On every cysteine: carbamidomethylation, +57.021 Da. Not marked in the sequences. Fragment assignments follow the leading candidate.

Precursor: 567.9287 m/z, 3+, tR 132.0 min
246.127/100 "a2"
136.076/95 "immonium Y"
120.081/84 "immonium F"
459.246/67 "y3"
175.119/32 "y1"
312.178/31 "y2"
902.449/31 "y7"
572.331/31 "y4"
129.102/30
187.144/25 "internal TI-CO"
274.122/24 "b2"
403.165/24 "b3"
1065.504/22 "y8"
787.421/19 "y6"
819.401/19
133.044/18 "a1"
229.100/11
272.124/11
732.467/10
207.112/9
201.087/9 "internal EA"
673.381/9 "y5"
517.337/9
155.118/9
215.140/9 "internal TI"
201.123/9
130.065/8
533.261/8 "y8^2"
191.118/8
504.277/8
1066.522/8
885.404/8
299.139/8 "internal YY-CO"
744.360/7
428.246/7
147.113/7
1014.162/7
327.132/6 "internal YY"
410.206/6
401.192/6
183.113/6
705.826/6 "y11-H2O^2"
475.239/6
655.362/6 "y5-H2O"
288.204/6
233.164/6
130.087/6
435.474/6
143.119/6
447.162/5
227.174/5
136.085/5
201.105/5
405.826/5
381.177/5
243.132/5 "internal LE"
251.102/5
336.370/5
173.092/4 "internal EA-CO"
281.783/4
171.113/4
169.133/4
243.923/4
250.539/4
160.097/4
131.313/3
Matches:
1. CLEAYYDNTIFHR | almost certain, 99%
Elemental formula: C76H108N20O23S; Calculated monoisotopic mass: 1700.7617 Da; Precursor error: +1.5 ppm; Intensity explained: 69%; From protein: Spliceosome-associated protein CWC27 homolog (CWC27, Q6UX04); Position in protein: 44-56; Species: Homo sapiens

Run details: Sample origin: Homo sapiens. The experiment used HCD for fragmentation.